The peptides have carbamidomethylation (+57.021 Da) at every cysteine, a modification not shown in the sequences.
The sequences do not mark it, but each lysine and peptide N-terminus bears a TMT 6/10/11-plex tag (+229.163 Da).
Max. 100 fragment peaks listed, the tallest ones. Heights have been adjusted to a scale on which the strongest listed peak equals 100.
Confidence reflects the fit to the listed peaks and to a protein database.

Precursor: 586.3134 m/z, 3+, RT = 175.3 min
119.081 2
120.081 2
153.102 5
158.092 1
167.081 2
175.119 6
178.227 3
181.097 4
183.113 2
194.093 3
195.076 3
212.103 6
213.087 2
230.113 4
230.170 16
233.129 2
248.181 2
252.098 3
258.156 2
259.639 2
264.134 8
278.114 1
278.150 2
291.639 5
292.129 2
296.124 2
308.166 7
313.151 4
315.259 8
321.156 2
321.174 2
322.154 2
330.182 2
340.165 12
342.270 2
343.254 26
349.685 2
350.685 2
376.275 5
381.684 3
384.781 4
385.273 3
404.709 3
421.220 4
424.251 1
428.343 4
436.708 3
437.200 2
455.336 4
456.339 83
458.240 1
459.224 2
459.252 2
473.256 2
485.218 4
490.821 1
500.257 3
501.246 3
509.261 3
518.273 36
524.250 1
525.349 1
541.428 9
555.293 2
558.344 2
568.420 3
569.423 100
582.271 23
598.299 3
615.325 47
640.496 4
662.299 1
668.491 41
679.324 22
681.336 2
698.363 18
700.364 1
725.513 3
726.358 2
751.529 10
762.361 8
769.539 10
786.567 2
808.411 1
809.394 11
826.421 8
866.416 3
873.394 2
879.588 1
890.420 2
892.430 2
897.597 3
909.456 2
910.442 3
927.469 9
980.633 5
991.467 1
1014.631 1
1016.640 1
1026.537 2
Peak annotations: 569.423 b3, 456.339 b2, 615.325 y5-64, 668.491 b4, 518.273 y4-64, 343.254 b1, 582.271 y4, 679.324 y5, 230.170 whole tag, 340.165 y5^2, 769.539 b5, 751.529 b5-18, 541.428 a3, 762.361 y6-98, 315.259 a1, 308.166 y5-64^2, 212.103 internal TQ-18, 175.119 y1, 980.633 b7-98, 291.639 y4^2, 640.496 a4, 428.343 a2, 421.220 y3-64, 485.218 y3, 230.113 internal TQ, 381.684 y6-98^2, 897.597 b6, 259.639 y4-64^2, 890.420 y7-98, 258.156 y2-64, 322.154 y2, 662.299 y5-17, 991.467 y8-98, 879.588 b6-18, 158.092 y1-17
Sequences that fit:
1. ILIVTQT(ph)PPYM(ox)R | 99%
Modified residues: phosphorylation on T7 and oxidation on M11
Cleavages seen: 11 of 11
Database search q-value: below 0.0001
Protein match: La-related protein 1 (Larp1, Q6ZQ58)
Residues the ladder does not order: none

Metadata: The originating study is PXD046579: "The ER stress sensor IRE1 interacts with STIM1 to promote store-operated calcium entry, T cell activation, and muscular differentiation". The sample analysed here came from Mus musculus. Conditions of this sample: strain: mouse embryonic fibroblasts; material: cells; medium: 25 mM glucose medium; extract: Fe-NTA phosphopeptide enrichment; mixed genotypes: IRE1 knockout and IRE1 knockout with IRE1-HA re-expression. Proteins were digested with trypsin. Peptides were fragmented with HCD and the spectra were recorded on Orbitrap Fusion Lumos.